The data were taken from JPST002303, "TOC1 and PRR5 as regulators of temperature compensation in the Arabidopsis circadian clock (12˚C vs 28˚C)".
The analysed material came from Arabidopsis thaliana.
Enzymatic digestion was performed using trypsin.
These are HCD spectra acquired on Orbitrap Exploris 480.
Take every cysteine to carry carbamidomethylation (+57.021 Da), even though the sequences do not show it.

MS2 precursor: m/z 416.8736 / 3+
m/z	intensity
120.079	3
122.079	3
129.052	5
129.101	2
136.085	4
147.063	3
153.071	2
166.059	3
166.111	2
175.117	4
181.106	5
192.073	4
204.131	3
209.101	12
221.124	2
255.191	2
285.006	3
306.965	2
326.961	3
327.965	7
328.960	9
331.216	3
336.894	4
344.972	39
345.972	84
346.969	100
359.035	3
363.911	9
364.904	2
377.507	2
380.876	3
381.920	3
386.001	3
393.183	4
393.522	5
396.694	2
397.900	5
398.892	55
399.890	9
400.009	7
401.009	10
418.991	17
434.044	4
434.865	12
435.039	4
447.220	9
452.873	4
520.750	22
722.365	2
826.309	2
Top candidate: AHFTASSSERR (0.90)
Mods: none; Precursor mass error: -1.4 ppm; Explained intensity: 12%; Cleavages seen: 5 of 10; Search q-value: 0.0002; Protein: Large ribosomal subunit protein uL24z (RPL26A, P51414); Residues: 17-27; Organism: Arabidopsis thaliana; Neutral mass: 1247.599 Da; Order not shown by the fragments: A1-H2, A5-E9
Explained peaks: 520.750 = y9^2; 209.101 = b2; 447.220 = y8^2; 181.106 = a2; 175.117 = y1; 120.079 = Imm-F; 331.216 = y2; 166.111 = y2^2; 396.694 = y7^2